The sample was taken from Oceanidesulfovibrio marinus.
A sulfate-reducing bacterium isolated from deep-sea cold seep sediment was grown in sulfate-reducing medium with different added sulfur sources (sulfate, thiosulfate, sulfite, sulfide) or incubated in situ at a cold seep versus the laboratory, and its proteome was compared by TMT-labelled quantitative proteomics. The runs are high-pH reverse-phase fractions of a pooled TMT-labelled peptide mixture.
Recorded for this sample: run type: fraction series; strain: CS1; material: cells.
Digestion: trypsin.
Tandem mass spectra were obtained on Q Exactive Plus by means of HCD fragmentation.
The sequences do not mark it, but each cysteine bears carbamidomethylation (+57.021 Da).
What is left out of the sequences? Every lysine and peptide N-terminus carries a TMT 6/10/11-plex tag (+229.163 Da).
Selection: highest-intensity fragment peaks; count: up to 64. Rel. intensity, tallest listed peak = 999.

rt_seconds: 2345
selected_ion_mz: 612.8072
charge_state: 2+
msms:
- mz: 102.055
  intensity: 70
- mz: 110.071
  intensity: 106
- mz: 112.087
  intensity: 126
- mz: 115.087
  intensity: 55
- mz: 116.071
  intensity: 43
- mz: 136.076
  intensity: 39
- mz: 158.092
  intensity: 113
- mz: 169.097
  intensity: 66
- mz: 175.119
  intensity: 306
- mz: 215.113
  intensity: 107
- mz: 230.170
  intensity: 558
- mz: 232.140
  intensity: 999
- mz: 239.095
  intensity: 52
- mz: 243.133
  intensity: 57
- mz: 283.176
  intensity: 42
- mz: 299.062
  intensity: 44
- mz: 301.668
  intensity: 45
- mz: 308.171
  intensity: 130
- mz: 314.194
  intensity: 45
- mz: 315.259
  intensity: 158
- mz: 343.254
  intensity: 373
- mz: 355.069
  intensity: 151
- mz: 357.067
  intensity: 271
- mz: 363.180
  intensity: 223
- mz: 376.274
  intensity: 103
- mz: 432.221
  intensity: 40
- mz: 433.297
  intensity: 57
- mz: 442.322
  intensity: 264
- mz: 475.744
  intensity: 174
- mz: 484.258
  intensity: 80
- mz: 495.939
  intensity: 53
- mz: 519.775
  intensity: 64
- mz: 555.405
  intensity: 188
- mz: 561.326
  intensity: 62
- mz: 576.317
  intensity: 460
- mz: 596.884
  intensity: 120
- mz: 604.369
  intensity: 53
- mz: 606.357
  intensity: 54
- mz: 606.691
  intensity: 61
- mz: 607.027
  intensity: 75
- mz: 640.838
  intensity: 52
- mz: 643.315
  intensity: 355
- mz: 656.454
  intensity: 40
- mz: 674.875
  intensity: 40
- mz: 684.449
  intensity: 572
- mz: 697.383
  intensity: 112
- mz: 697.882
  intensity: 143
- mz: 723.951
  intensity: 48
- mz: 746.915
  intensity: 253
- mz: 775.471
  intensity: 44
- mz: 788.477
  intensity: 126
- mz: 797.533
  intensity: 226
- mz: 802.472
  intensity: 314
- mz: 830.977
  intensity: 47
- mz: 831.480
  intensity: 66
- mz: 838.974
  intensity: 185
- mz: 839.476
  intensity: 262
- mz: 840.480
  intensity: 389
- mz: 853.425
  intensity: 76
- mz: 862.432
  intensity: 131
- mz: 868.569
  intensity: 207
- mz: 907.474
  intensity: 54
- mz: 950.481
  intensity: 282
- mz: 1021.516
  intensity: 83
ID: SMIWDMGR
P(correct): 95%
Modified residues: only the fixed ones; Calculated mass: 1223.5994 Da; Precursor mass error: +0.4 ppm; Bonds covered: 4 of 7; Residues the ladder does not order: S1-I3, W4-D5
Peak labels: 112.087: Imm-R-NH3, 158.092: y1-NH3, 175.119: y1, 215.113: y2-NH3, 230.170: tag ion, 232.140: y2, 363.180: y3, 561.326: b3, 862.432: b5
Probable second peptide in the scan: LVLELAPARPNAEGR (3+), giving 432.221: y4, 442.322: b2, 555.405: b3, 643.315: y6, 684.449: b4, 797.533: b5, 868.569: b6